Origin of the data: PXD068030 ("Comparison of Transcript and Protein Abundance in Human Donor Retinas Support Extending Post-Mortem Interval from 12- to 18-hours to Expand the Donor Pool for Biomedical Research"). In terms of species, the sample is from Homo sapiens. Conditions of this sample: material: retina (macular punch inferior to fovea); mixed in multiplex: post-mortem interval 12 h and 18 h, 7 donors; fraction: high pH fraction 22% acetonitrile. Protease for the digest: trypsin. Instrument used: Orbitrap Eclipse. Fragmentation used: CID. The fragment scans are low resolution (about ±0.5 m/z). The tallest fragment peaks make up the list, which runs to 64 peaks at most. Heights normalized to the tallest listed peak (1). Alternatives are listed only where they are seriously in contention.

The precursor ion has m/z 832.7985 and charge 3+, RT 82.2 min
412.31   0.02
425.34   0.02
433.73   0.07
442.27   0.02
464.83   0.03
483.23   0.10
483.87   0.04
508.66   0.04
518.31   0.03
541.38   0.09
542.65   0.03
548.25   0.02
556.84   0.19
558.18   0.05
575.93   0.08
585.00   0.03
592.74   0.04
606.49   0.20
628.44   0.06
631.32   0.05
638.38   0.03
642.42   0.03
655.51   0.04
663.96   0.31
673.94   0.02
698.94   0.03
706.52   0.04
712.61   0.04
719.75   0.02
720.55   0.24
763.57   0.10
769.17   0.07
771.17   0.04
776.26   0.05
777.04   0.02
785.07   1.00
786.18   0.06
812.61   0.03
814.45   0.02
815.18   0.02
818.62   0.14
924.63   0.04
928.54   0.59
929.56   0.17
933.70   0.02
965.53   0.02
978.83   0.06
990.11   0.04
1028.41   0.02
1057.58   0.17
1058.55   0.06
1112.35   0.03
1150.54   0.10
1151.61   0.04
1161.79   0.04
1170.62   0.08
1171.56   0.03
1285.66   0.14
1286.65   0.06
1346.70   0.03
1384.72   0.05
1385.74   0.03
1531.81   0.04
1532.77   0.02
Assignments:
* 518.31 = y(4)
* 631.32 = y(5)
* 928.54 = y(8)
* 464.83 = y(8)²⁺
* 1057.58 = y(9)
* 1170.62 = y(10)
* 1285.66 = y(11)
* 1384.72 = y(12)
* 1531.81 = y(13)
* 442.27 = b(1)
* 541.38 = b(2)
* 638.38 = b(3)
* 433.73 = b(5)²⁺
* 965.53 = b(6)
* 483.23 = b(6)²⁺
* 556.84 = b(7)²⁺
* 606.49 = b(8)²⁺
* 663.96 = b(9)²⁺
* 720.55 = b(10)²⁺
* 785.07 = b(11)²⁺
* 933.70 = b(14)²⁺
* 990.11 = b(15)²⁺
* 1112.35 = b(17)²⁺
* 1161.79 = b(18)²⁺
* 814.45 = y(7)-NH3
* 929.56 = y(8) M+1
* 1058.55 = y(9) M+1
* 1171.56 = y(10) M+1
* 1286.65 = y(11) M+1
* 1385.74 = y(12) M+1
* 1532.77 = y(13) M+1
Sequence: (tmtpro)-HVPR(cit)AVFVDLEPTVIDEVR
Posterior probability: 0.85
Other possibilities: something else (0.15)
Share of listed intensity explained: 73%; Backbone bonds with an ion: 14 of 18; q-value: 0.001; Order not shown by the fragments: R4-A5, P12-V14, D16-E17